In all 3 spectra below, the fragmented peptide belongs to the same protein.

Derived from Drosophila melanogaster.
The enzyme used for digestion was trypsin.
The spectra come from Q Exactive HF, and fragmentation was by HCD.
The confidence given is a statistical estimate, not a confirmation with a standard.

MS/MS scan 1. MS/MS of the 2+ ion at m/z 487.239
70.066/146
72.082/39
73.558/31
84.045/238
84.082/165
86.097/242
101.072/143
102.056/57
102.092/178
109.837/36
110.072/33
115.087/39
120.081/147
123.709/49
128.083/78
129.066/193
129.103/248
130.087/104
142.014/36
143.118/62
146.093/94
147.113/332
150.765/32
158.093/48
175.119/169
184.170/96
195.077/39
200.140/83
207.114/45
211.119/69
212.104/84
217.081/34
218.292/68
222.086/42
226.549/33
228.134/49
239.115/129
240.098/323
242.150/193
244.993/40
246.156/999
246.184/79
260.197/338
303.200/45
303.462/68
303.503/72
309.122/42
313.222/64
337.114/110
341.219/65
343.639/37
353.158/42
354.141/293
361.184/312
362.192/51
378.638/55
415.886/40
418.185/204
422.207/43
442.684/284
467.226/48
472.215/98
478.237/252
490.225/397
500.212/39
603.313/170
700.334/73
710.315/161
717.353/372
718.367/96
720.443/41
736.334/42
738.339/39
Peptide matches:
  QQNLEDAR | 0.99
Interpreted peaks: 84.045 [imm(E-H2O)]; 86.097 [imm(L/I)]; 101.072 [a(1)]; 102.056 [imm(E)]; 158.093 [y(1)-NH3]; 175.119 [y(1)]; 200.140 [int. NL-CO]; 228.134 [int. NL]; 239.115 [b(2)-H2O]; 240.098 [b(2)-NH3]; 246.156 [y(2)]; 353.158 [b(3)-H2O]; 354.141 [b(3)-NH3]; 361.184 [y(3)]; 467.226 [b(4)-NH3]; 472.215 [y(4)-H2O]; 478.237 [parent-H2O^2]; 490.225 [y(4)]; 603.313 [y(5)]; 710.315 [b(6)-H2O]; 717.353 [y(6)]

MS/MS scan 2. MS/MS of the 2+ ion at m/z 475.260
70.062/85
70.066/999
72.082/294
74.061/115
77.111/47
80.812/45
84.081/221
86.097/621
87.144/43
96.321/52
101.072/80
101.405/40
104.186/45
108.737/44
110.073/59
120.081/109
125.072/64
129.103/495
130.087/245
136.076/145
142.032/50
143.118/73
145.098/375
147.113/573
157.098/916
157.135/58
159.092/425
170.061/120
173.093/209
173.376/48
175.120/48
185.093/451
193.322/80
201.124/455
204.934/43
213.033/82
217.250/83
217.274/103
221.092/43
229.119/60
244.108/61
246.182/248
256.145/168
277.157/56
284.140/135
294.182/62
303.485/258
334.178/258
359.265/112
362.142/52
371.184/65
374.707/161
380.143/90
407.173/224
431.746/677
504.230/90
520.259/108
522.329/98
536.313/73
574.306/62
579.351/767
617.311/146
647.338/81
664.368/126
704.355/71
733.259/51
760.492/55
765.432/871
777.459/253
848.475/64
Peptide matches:
  SPWGYLVK | 0.99
Interpreted peaks: 70.066 [imm(P)]; 72.082 [imm(V)]; 84.081 [imm(K-NH3)]; 86.097 [imm(L/I)]; 129.103 [y(1)-H2O]; 130.087 [y(1)-NH3]; 136.076 [imm(Y)]; 147.113 [y(1)]; 157.098 [a(2)]; 159.092 [imm(W)]; 185.093 [b(2)]; 221.092 [int. GY]; 244.108 [int. WG]; 246.182 [y(2)]; 256.145 [int. PW-CO]; 277.157 [int. YL]; 284.140 [int. PW]; 334.178 [int. GYL]; 359.265 [y(3)]; 374.707 [y(6)-NH3^2]; 407.173 [int. WGY]; 431.746 [y(7)^2]; 520.259 [int. WGYL]; 522.329 [y(4)]; 579.351 [y(5)]; 617.311 [int. PWGYL]; 765.432 [y(6)]

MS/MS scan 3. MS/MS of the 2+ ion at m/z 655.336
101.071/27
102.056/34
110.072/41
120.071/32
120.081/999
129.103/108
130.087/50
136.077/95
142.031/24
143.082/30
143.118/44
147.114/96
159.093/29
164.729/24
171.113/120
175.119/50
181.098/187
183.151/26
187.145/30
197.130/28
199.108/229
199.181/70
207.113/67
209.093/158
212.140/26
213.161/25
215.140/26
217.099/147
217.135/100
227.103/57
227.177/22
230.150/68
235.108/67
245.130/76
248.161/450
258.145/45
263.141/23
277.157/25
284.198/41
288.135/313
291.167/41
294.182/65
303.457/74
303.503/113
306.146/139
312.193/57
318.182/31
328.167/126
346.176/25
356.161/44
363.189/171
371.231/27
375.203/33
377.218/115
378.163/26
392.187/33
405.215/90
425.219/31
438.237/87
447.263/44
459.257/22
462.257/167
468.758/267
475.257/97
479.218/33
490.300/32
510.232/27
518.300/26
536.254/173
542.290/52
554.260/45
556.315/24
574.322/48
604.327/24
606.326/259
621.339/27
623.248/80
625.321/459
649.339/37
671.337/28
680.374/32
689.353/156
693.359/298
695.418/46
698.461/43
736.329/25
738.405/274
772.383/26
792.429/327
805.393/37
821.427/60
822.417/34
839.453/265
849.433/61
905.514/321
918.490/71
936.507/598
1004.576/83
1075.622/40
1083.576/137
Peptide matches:
  EPFPTIYVDTK | 0.99
Interpreted peaks: 102.056 [a(1)]; 120.081 [imm(F)]; 129.103 [y(1)-H2O]; 130.087 [y(1)-NH3]; 136.077 [imm(Y)]; 147.114 [y(1)]; 187.145 [int. TI-CO]; 197.130 [int. TI-H2O]; 199.108 [a(2)]; 209.093 [b(2)-H2O]; 215.140 [int. TI]; 217.135 [int. PF-CO]; 227.103 [b(2)]; 230.150 [y(2)-H2O]; 245.130 [int. PF]; 248.161 [y(2)]; 263.141 [int. YV]; 277.157 [int. IY]; 294.182 [int. PTI-H2O]; 312.193 [int. PTI]; 346.176 [a(3)]; 356.161 [b(3)-H2O]; 363.189 [y(3)]; 462.257 [y(4)]; 468.758 [y(8)^2]; 475.257 [int. PTIY]; 479.218 [int. YVDT]; 542.290 [y(9)^2]; 554.260 [b(5)-H2O]; 556.315 [int. PFPTI]; 574.322 [int. PTIYV]; 625.321 [y(5)]; 689.353 [int. PTIYVD]; 738.405 [y(6)]; 839.453 [y(7)]; 918.490 [y(8)-H2O]; 936.507 [y(8)]; 1083.576 [y(9)]

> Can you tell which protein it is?
Asparagine--tRNA ligase, cytoplasmic (AsnRS, Q9V434).

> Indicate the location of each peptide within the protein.
EPFPTIYVDTK (47-57), QQNLEDAR (102-109), SPWGYLVK (378-385).

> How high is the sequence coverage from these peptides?
The coverage comes to 27 of 558 residues, or 5%.